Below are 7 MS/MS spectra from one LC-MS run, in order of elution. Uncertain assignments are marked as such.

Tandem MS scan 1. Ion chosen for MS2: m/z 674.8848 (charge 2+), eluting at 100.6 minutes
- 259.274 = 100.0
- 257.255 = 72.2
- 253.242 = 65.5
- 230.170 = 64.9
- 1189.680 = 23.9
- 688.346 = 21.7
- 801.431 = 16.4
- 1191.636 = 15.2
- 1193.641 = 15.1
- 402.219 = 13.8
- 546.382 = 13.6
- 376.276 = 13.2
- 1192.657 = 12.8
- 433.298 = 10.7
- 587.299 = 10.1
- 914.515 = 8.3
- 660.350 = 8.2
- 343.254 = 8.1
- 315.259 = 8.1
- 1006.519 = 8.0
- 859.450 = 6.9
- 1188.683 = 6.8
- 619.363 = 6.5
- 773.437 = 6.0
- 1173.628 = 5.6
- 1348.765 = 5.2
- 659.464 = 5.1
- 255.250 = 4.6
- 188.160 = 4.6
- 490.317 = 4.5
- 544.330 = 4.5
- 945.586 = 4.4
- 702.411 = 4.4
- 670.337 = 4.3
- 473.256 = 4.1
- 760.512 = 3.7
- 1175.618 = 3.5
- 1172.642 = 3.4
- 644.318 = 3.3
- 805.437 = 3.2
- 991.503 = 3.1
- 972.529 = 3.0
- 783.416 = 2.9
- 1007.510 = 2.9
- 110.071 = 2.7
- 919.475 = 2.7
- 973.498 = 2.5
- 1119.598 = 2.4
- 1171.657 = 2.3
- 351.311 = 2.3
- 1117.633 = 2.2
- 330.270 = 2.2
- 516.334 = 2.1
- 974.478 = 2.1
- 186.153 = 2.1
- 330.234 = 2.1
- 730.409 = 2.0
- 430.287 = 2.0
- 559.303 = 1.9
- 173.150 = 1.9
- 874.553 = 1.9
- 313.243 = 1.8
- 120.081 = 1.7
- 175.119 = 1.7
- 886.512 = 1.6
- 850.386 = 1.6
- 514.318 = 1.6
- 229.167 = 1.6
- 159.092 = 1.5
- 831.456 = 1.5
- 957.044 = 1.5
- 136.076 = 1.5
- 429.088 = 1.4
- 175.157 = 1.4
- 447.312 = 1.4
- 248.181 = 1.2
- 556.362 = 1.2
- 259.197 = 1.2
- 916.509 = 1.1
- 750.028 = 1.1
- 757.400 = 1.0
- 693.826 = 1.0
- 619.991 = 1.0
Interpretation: (tmt)-ISNWENK(tmt) (highly likely)
Precursor error: -0.1 ppm
Order taken from the database: none
Fragment matches: 159.092 (imm W); 230.170 (whole tag); 315.259 (a1+); 343.254 (b1+); 376.276 (y1+); 430.287 (b2+); 490.317 (y2+); 516.334 (a3+); 544.330 (b3+); 619.363 (y3+); 702.411 (a4+); 730.409 (b4+); 805.437 (y4+); 831.456 (a5+); 859.450 (b5+); 919.475 (y5+); 973.498 (b6+); 1006.519 (y6+); 1348.765 (parent+)
Another precursor seems to contribute: (tmt)-GDANTILGK(tmt) (2+), giving 402.219 (b2+); 433.298 (y2+); 473.256 (b3+); 546.382 (y3+); 587.299 (b4+); 659.464 (y4+); 688.346 (b5+); 760.512 (y5+); 801.431 (b6+); 874.553 (y6+); 914.515 (b7+)

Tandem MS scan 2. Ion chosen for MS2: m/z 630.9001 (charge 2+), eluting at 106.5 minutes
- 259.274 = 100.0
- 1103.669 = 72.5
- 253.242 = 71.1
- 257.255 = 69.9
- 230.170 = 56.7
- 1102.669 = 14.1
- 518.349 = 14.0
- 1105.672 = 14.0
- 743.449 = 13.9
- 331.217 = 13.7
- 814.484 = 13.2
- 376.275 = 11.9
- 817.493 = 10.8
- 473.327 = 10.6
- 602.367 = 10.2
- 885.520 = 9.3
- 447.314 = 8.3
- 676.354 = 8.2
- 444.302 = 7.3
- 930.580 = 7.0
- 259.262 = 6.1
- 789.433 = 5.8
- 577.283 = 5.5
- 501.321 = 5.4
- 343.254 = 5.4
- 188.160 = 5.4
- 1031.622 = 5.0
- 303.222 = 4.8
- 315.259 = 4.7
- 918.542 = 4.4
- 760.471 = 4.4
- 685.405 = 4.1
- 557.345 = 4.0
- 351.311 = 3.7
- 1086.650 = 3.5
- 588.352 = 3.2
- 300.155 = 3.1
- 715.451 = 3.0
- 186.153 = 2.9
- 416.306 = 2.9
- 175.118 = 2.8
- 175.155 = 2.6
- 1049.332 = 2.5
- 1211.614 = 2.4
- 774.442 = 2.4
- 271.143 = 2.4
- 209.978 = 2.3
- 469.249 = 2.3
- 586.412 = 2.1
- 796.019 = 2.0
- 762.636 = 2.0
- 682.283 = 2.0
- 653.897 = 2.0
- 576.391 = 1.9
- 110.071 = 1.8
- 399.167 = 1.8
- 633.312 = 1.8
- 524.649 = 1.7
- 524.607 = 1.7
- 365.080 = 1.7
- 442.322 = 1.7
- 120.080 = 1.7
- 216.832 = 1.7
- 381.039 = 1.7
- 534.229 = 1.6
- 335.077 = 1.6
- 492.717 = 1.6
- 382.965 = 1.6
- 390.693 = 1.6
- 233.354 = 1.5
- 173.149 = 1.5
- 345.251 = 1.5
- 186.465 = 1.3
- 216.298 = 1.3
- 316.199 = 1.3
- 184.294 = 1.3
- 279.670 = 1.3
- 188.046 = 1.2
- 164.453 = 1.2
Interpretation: (tmt)-TLGELAAK(tmt) (almost certain)
Precursor error: +0.1 ppm
Order taken from the database: E4-L5
Fragment matches: 230.170 (whole tag); 303.222 (a1+); 331.217 (b1+); 376.275 (y1+); 416.306 (a2+); 444.302 (b2+); 447.314 (y2+); 473.327 (a3+); 501.321 (b3+); 518.349 (y3+); 715.451 (a5+); 743.449 (b5+); 760.471 (y5+); 814.484 (b6+); 817.493 (y6+); 885.520 (b7+); 930.580 (y7+)

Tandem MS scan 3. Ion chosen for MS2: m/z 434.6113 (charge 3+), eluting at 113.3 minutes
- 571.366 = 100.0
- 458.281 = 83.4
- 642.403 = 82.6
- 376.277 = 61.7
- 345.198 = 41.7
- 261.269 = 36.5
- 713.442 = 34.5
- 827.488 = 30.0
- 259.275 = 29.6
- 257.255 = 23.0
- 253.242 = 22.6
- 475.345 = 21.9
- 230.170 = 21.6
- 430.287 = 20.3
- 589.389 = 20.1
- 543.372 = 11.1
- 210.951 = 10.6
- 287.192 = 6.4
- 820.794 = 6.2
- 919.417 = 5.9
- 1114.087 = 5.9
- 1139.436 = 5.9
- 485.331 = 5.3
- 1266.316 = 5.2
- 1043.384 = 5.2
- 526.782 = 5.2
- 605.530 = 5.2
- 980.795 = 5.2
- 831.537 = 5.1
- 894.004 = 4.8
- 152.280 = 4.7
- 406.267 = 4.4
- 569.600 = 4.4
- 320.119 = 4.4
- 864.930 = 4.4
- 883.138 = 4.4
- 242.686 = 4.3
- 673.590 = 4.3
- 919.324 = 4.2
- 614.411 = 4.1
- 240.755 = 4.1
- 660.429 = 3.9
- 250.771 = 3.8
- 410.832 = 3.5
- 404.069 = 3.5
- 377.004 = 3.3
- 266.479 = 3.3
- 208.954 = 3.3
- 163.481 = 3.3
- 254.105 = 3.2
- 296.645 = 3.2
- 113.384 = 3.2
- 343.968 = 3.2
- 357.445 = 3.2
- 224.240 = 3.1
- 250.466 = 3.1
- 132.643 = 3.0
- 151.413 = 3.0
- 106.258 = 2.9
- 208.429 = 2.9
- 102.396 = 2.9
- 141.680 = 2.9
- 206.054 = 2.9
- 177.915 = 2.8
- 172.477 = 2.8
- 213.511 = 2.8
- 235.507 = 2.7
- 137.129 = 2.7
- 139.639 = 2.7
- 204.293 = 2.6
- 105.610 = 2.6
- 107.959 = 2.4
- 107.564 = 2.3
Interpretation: (tmt)-DLLAANVK(tmt) (almost certain)
Precursor error: +0.0 ppm
Order taken from the database: none
Fragment matches: 230.170 (whole tag); 345.198 (b1+); 376.277 (y1+); 430.287 (a2+); 458.281 (b2+); 475.345 (y2+); 543.372 (a3+); 571.366 (b3+); 589.389 (y3+); 614.411 (a4+); 642.403 (b4+); 660.429 (y4+); 713.442 (b5+); 827.488 (b6+)

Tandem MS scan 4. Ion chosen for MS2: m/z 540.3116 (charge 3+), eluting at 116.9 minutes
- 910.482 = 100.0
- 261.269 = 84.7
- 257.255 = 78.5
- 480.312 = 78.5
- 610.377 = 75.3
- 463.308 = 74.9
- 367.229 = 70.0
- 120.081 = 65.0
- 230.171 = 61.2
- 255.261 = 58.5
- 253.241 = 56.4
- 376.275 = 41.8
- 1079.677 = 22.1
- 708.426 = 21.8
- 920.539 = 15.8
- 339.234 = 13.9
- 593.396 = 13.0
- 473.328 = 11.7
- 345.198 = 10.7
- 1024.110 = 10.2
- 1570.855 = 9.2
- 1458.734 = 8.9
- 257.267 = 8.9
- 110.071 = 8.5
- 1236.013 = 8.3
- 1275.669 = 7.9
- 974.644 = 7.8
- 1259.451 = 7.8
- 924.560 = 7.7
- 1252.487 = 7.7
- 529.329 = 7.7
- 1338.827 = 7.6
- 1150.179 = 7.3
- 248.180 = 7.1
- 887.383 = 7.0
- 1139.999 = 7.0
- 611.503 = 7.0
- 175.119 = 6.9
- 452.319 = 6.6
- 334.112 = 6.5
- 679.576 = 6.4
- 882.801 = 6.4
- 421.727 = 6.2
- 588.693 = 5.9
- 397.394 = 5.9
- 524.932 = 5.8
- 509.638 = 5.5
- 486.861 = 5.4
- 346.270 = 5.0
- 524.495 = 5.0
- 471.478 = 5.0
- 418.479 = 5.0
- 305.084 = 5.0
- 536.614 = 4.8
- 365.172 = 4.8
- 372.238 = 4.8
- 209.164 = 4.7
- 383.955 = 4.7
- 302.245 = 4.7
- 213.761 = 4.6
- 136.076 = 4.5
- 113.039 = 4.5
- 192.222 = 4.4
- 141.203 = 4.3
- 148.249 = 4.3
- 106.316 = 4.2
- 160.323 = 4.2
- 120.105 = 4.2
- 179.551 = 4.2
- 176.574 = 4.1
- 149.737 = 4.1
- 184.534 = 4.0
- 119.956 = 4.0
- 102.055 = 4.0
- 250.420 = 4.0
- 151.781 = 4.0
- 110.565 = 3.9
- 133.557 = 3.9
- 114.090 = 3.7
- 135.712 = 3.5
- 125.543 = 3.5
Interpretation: (tmt)-HLIDSDVFSK(tmt) (almost certain)
Precursor error: -0.1 ppm
Order taken from the database: S5-D6
Fragment matches: 110.071 (imm H); 120.081 (imm F); 230.171 (whole tag); 339.234 (a1+); 367.229 (b1+); 376.275 (y1+); 452.319 (a2+); 463.308 (y2+); 480.312 (b2+); 593.396 (b3+); 610.377 (y3+); 708.426 (b4+); 910.482 (b6+)

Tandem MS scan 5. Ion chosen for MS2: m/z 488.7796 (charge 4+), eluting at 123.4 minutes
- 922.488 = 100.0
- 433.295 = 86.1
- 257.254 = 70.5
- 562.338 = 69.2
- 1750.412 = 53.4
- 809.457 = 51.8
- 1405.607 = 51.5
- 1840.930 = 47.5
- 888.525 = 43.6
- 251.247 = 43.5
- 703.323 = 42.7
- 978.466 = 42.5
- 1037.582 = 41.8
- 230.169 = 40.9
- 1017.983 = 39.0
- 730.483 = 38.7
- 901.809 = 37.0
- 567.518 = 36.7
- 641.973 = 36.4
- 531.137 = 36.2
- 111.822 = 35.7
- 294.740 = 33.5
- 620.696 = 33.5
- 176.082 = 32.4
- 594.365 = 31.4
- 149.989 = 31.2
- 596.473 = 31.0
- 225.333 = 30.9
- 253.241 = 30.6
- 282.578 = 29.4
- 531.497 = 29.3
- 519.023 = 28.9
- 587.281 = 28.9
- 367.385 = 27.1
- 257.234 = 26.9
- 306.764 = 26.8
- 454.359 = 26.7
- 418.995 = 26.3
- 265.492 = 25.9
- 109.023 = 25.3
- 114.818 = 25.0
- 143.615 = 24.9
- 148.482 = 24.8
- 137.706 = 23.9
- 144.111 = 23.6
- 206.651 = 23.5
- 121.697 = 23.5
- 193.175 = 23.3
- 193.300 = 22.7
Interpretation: (tmt)-HVGDLGNVLANAEGK(tmt) (about even)
Fragment matches: 230.169 (whole tag); 433.295 (y2+); 562.338 (y3+); 922.488 (b7+)

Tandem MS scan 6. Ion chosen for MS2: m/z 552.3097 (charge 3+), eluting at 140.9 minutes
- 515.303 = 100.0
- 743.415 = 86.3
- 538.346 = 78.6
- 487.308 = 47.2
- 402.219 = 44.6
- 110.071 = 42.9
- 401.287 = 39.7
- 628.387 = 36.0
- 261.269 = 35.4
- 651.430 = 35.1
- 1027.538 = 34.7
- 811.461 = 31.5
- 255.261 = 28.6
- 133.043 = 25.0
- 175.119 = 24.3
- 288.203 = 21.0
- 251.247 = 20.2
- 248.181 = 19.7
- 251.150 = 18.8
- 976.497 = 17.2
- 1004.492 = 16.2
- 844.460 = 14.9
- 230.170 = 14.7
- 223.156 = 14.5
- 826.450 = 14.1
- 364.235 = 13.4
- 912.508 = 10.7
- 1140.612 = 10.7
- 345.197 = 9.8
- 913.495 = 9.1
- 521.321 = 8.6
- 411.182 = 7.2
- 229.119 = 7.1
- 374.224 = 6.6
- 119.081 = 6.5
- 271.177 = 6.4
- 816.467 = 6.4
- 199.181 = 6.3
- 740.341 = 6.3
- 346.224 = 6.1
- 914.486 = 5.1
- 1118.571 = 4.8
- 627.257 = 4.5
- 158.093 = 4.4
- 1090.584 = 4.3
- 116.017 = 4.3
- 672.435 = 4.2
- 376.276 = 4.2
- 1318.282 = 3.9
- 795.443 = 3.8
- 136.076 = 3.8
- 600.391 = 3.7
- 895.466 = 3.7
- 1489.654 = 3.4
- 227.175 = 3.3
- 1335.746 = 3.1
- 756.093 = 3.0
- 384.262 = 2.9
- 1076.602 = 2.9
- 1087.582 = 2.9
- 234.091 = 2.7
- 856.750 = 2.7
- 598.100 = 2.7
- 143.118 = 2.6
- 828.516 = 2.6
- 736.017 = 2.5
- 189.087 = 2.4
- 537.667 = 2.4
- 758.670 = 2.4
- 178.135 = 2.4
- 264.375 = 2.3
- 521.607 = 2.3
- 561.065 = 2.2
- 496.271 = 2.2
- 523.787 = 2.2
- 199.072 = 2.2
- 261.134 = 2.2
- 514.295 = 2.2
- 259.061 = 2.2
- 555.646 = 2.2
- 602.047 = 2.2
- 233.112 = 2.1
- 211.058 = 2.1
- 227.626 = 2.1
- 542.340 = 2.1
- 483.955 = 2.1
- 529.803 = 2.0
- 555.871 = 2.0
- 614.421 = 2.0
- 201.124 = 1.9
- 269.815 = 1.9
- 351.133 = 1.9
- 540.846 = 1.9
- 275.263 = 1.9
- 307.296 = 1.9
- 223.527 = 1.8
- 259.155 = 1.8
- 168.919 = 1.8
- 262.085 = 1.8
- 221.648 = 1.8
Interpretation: (tmt)-DGILDTC(cam)LHLIR (almost certain)
Precursor error: -0.1 ppm
Order taken from the database: none
Fragment matches: 110.071 (imm H); 133.043 (imm C(cam)); 158.093 (y1-NH3+); 175.119 (y1+); 199.181 (int IL-CO); 201.124 (int LD-CO); 223.156 (int LH-CO); 227.175 (int IL); 229.119 (int LD); 230.170 (whole tag); 234.091 (int TC(cam)-CO); 251.150 (int LH); 262.085 (int TC(cam)); 271.177 (y2-NH3+); 288.203 (y2+); 345.197 (b1+); 364.235 (int LHL); 374.224 (a2+); 384.262 (y3-NH3+); 401.287 (y3+); 402.219 (b2+); 411.182 (int C(cam)LH); 487.308 (a3+); 515.303 (b3+); 521.321 (y4-NH3+); 538.346 (y4+); 600.391 (a4+); 628.387 (b4+); 651.430 (y5+); 743.415 (b5+); 811.461 (y6+); 816.467 (a6+); 826.450 (b6-H2O+); 844.460 (b6+); 912.508 (y7+); 976.497 (a7+); 1004.492 (b7+); 1027.538 (y8+); 1140.612 (y9+)

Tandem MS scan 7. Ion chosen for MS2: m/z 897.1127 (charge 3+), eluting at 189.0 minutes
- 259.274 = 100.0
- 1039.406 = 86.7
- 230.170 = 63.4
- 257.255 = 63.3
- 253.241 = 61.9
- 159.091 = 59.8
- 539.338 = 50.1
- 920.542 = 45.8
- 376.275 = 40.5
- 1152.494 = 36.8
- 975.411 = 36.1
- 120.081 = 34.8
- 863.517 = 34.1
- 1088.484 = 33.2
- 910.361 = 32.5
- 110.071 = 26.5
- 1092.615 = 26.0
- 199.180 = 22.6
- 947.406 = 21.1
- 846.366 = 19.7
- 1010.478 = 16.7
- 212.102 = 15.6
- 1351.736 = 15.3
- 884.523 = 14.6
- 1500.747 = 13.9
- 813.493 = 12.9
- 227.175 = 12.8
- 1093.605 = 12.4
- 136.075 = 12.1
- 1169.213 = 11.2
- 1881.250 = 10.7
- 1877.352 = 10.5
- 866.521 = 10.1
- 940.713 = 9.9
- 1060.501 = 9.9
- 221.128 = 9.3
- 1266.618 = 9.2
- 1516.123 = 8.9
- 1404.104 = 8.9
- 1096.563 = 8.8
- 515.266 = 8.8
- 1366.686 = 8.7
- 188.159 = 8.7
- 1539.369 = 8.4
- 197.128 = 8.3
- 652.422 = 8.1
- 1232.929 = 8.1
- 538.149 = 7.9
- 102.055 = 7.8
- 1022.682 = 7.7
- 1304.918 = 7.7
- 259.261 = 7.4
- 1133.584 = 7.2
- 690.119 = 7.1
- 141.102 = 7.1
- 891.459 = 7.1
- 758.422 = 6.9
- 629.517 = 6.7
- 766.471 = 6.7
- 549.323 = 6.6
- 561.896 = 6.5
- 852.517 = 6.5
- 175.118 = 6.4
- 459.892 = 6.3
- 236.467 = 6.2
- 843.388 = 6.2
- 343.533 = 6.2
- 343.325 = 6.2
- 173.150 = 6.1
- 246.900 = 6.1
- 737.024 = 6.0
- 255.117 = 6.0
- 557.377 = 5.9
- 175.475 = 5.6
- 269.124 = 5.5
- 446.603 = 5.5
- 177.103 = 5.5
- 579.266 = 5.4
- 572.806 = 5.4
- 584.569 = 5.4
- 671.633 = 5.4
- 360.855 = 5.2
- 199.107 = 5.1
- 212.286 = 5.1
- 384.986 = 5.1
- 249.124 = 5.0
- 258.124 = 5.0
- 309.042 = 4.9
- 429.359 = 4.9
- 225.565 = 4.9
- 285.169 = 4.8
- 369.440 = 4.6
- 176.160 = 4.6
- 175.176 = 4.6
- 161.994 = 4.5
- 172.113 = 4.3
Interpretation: (tmt)-M(ox)SDESDEIWAGVGFGPNIYK(tmt) (almost certain)
Precursor error: +0.6 ppm
Order taken from the database: M1-D3, E4-D6, A10-F14
Fragment matches: 102.055 (imm E); 120.081 (imm F); 136.075 (imm Y); 159.091 (imm W); 230.170 (whole tag); 269.124 (int GPN); 376.275 (y1+); 515.266 (b3-CH4SO+); 539.338 (y2+); 579.266 (b3+); 652.422 (y3+); 766.471 (y4+); 846.366 (b6-CH4SO+); 863.517 (y5+); 910.361 (b6+); 920.542 (y6+); 975.411 (b7-CH4SO+); 1039.406 (b7+); 1152.494 (b8+); 1351.736 (y11+)

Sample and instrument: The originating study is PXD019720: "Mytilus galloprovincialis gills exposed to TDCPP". Source organism: Mytilus galloprovincialis. Recorded for this sample: run type: fraction series; material: gills; mixed conditions: control, solvent control (acetone) and TDCPP 10 µg/L at 7 and 28 days; extract: high pH reversed-phase peptide fraction; fraction: fraction 5. Protease for the digest: trypsin. Measurements were performed with LTQ Orbitrap Elite as the instrument.